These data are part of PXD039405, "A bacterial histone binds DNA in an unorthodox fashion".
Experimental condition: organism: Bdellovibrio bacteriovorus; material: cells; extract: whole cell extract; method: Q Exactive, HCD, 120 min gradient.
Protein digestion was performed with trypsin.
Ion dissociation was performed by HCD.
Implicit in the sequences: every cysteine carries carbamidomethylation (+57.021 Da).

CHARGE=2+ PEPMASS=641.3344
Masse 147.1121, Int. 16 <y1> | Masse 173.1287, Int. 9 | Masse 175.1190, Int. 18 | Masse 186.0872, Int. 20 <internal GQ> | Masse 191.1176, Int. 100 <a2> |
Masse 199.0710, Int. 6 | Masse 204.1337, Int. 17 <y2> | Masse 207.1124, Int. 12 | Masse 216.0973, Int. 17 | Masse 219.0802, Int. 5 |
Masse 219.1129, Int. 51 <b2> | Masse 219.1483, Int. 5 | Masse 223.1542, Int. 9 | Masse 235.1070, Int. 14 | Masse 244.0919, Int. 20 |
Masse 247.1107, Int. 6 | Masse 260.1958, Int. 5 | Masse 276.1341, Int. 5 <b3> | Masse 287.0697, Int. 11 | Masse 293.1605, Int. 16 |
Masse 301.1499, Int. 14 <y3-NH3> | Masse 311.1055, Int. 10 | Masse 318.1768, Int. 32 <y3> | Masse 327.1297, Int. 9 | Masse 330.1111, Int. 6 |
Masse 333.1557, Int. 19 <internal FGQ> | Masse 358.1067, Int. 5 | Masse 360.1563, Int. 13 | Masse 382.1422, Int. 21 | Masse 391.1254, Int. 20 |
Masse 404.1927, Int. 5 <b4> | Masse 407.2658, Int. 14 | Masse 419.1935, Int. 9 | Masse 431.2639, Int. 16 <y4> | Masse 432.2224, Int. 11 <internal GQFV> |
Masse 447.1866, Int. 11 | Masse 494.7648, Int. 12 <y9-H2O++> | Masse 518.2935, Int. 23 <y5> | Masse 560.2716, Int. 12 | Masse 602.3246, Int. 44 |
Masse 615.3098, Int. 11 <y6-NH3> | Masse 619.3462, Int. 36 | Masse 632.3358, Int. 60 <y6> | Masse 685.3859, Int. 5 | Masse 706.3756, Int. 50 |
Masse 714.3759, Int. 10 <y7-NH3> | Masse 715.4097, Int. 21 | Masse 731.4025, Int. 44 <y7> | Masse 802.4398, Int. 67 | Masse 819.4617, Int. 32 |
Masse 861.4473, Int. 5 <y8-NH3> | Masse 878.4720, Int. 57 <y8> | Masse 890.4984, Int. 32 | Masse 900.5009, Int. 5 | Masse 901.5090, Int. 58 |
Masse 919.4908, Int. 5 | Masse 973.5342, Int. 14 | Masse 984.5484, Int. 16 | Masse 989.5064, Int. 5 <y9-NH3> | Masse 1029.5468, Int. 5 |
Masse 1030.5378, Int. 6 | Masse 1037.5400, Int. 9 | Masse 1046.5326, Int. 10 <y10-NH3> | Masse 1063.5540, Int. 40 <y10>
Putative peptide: AFGQFVNSLNGK
Match confidence: 0.99
Alternative assignments: none
Share of listed intensity explained: 46%
Backbone bonds with an ion: 10 of 11
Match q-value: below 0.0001
Precursor neutral mass: 1280.654 Da
Order not shown by the fragments: A1-F2
Probable second peptide in the scan: NEM[+15.9949]ALSPDFIK [z=2] - b2 = 244.0919; y2 = 260.1958; b3 = 391.1254; y3 = 407.2658; y5 = 619.3462; y6 = 706.3756; y7 = 819.4617; y8 = 890.4984; y9 = 1037.5400